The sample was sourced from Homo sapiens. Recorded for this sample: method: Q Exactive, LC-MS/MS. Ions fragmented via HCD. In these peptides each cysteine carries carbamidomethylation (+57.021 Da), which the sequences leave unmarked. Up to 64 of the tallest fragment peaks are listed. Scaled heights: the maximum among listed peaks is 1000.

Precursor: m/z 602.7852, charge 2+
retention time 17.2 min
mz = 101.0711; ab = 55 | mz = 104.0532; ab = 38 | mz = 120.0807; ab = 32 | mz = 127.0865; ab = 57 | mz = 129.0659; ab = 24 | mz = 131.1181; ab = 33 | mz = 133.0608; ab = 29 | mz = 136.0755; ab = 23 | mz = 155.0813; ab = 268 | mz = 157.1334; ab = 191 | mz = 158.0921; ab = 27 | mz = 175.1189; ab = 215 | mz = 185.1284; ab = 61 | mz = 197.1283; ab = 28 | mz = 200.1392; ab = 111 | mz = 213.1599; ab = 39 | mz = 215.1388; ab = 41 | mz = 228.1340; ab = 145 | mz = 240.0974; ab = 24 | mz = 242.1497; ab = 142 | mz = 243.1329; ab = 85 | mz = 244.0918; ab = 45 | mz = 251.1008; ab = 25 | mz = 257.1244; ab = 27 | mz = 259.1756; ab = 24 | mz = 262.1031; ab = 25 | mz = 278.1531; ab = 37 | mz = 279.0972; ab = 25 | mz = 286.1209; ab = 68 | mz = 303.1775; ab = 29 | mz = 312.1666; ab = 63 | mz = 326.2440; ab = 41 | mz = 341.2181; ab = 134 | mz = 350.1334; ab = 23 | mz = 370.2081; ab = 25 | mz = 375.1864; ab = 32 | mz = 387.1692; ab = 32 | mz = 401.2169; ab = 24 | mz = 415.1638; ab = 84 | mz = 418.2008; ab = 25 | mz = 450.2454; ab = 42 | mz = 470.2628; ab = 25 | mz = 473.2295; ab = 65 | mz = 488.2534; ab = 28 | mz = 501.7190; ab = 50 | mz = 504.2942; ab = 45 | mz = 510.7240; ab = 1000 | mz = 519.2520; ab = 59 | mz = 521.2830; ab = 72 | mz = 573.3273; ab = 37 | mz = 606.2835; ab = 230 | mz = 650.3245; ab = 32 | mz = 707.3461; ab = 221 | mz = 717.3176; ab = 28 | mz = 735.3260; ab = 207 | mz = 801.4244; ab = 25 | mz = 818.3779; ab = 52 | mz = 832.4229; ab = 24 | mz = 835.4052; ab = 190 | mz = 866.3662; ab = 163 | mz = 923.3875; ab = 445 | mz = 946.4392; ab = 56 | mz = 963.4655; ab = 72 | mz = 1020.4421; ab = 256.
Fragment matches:
ion	m/z
y1+ +R	175.1189
y3+ +QD	418.2008
y4+ +T	519.2520
y5+ +S	606.2835
y6+ +E	735.3260
y7+ +M	866.3662
y8+ +G	923.3875
y9+ +P	1020.4421
y9++	510.7240
b2+ +AL	185.1284
y1-NH3+	158.0921
y6-H2O+	717.3176
y9-H2O++	501.7190
a2+	157.1334
internal PG-CO	127.0865
internal PG	155.0813
internal QD	244.0918
internal PGM	286.1209
internal PGME	415.1638
immonium Q	101.0711
immonium M	104.0532
Hits: {"ALPGMESTQDR": "very strong"}
Modified residues: none; Calculated monoisotopic mass: 1203.5554 Da; Precursor error: +0.4 ppm; Matched intensity: 61%; Backbone bonds with an ion: 8 of 10; From protein: Ras-related protein Rab-6A (RAB6A, P20340); Location: 173-183; Taxon: Homo sapiens; Precursor neutral mass: 1203.556 Da; Residues whose order the peaks leave open: A1-L2, Q9-D10